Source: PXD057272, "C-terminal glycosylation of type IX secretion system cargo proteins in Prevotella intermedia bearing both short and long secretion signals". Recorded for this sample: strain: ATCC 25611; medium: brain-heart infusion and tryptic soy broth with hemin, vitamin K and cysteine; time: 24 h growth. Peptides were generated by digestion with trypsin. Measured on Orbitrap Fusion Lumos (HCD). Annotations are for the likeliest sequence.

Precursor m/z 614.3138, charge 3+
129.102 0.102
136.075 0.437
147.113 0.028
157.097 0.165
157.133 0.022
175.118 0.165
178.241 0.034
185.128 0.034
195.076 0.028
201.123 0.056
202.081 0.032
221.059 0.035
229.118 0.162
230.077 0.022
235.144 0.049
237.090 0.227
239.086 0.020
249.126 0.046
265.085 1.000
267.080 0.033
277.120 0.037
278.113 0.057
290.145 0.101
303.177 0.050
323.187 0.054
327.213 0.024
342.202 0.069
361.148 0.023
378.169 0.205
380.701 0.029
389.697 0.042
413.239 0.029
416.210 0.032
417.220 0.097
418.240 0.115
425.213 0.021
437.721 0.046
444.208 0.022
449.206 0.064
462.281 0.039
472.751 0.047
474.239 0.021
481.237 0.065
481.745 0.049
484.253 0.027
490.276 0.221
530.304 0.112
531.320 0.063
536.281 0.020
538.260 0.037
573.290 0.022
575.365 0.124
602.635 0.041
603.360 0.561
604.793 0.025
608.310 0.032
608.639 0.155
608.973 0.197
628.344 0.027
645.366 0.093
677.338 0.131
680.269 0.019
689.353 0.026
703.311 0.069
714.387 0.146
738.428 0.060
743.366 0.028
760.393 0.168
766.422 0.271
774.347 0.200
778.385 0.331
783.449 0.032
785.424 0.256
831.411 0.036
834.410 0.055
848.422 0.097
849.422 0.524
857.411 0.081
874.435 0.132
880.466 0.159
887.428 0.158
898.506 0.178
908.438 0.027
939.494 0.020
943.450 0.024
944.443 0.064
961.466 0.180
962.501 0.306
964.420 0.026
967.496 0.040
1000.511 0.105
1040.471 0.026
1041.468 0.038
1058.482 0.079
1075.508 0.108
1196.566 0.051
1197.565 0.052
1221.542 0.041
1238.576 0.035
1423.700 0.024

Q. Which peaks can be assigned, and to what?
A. 136.075 Imm-Y, 175.118 y1, 290.145 y2, 323.187 y5^2, 327.213 b3, 380.701 y6^2, 418.240 y3, 437.721 y7^2, 462.281 a4, 481.237 y8^2, 484.253 b8^2, 490.276 b4, 531.320 y4, 538.260 y9^2, 575.365 a5, 603.360 b5, 608.310 p-18^3, 608.639 p-17^3, 608.973 p-17^3+i, 628.344 y5-17, 645.366 y5, 738.428 a6, 743.366 y6-17, 760.393 y6, 766.422 b6, 834.410 y14-17^2, 857.411 y7-17, 874.435 y7, 880.466 b7, 943.450 y8-18, 944.443 y8-17, 961.466 y8, 967.496 b8, 1058.482 y9-17, 1075.508 y9, 1196.566 b10, 1197.565 b10+i, 1221.542 y10-17, 1238.576 y10, 1423.700 b12

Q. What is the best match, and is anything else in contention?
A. RLGYIYNSNDNLKDR (99%)

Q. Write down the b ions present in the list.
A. b3, b4, b5, b6, b7, b8, b10 and b12.